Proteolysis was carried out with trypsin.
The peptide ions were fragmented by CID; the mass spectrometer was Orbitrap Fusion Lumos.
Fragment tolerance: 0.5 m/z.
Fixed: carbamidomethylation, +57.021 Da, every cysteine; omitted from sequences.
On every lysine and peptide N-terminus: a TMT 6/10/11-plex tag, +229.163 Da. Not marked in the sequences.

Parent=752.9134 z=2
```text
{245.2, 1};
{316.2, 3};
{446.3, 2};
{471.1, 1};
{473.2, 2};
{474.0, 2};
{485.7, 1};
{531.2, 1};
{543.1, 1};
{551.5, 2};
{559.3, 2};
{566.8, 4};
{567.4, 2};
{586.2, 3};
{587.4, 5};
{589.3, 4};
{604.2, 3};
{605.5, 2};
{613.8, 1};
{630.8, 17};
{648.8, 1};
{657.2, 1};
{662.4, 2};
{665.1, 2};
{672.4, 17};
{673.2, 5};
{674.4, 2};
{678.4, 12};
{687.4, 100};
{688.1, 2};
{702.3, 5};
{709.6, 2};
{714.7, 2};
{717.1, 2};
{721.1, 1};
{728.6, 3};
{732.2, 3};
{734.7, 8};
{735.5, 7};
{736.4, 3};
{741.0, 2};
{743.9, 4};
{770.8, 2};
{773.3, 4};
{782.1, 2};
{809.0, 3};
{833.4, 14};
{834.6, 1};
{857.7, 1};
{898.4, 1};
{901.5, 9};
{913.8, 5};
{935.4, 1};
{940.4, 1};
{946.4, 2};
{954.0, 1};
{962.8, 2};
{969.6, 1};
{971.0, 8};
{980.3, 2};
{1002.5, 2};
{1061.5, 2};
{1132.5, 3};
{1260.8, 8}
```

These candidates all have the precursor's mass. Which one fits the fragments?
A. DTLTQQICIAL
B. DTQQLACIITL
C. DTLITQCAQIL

C fits best. A count of matched b and y ions gives 6 for A, 2 for B and 13 for C.

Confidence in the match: 99%
Fragment matches: 604.2 is y5; 732.2 is y6; 833.4 is y7; 672.4 is b4; 773.3 is b5; 901.5 is b6; 1061.5 is b7; 1132.5 is b8; 1260.8 is b9; 586.2 is y5-H2O; 587.4 is y5-NH3; 743.9 is precursor-H2O 2+